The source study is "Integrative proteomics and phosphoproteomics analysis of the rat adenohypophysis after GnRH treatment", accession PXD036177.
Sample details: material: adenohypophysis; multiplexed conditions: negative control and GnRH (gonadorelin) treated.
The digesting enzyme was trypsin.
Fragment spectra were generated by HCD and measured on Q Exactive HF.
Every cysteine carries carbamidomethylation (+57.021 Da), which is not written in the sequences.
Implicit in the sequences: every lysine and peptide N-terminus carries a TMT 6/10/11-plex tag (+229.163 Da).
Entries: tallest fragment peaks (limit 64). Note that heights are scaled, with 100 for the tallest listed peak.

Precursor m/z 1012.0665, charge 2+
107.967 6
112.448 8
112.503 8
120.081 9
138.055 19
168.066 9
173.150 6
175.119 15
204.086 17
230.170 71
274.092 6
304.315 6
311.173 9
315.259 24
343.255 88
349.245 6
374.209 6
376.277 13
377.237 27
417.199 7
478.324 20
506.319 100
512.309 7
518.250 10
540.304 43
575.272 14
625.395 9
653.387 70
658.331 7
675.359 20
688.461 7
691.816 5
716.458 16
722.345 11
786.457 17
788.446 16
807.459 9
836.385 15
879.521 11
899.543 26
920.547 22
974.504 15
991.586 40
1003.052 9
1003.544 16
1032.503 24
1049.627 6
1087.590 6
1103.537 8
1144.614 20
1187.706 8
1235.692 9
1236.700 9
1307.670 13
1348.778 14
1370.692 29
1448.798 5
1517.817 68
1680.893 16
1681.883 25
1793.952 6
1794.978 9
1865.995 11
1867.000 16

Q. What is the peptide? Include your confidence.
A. LYPLYGLGELPQGFAR
Reliability: near certain
Other possibilities: none

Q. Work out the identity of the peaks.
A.
- 175.119: y1 +R
- 675.359: y6
- 788.446: y7 +L
- 974.504: y9 +GE
- 1087.590: y10 +L
- 1144.614: y11 +G
- 1307.670: y12 +Y
- 1517.817: y14 +PL
- 1680.893: y15 +Y
- 343.255: b1 +L
- 506.319: b2 +Y
- 716.458: b4 +PL
- 879.521: b5 +Y
- 1049.627: b7 +GL
- 1235.692: b9 +GE
- 1348.778: b10 +L
- 658.331: y6-NH3
- 315.259: a1
- 478.324: a2
- 688.461: a4
- 1003.052: parent-H2O++
- 1003.544: parent-NH3++
- 374.209: int YPL
- 120.081: F immonium
- 230.170: tag ion
- 1236.700: b9 iso1
- 1681.883: y15 iso1

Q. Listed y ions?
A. y1, y6, y7, y9, y10, y11, y12, y14 and y15.

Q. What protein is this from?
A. Rab GDP dissociation inhibitor alpha (Gdi1, P50398), residues 225 to 240 (not unique: other genes encoding it, 1).

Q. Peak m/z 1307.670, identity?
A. It is y12 at m/z 1307.670: the last 12 residues (YGLGELPQGFAR), charge 1+.

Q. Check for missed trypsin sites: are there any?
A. No.